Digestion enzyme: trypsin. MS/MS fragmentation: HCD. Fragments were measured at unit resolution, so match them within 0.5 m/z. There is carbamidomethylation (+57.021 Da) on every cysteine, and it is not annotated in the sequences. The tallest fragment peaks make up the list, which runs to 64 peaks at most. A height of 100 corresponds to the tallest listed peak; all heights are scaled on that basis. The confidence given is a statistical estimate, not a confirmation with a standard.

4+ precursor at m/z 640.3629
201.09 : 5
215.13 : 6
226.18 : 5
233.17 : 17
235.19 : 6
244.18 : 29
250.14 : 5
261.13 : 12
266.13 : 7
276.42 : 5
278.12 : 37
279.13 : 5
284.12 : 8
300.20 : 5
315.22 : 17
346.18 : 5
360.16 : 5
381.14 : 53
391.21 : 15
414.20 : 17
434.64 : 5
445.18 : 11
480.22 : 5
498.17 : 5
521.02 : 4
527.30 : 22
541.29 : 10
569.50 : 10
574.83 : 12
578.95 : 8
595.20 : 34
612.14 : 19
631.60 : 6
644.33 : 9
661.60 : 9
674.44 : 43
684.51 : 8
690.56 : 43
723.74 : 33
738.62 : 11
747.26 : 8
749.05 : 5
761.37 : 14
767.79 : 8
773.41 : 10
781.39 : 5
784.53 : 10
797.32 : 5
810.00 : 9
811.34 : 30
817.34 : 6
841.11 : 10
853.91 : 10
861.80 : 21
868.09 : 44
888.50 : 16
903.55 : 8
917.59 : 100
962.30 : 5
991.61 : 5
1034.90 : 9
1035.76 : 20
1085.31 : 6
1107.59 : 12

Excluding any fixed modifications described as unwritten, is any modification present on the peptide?
None to report.

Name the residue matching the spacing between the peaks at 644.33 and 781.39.
Observed 137.06, residue mass 137.06, matched to histidine (H).

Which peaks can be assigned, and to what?
644.33 y6 | 781.39 y7 +H | 521.02 y10^2 +TAS | 861.80 y16^2 | 574.83 y16^3 | 991.61 y18^2 +FI | 661.60 y18^3 | 1034.90 y19^2 +S | 690.56 y19^3 | 723.74 y20^3 +V | 761.37 y21^3 +L | 278.12 b2 +YN | 391.21 b3 +L | 261.13 b2-17 | 250.14 a2 | 917.59 b8-17 or y17^2

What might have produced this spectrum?
YNLVSFIPRPFAITASHAALIEK (almost certain)

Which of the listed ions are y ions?
y6, y7, y10, y16, y18, y19, y20 and y21.

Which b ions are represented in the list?
b2 and b3.

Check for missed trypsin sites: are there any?
No missed sites.

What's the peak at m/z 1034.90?
m/z 1034.90 corresponds to y19^2, i.e. the last 19 residues (SFIPRPFAITASHAALIEK), charge 2+.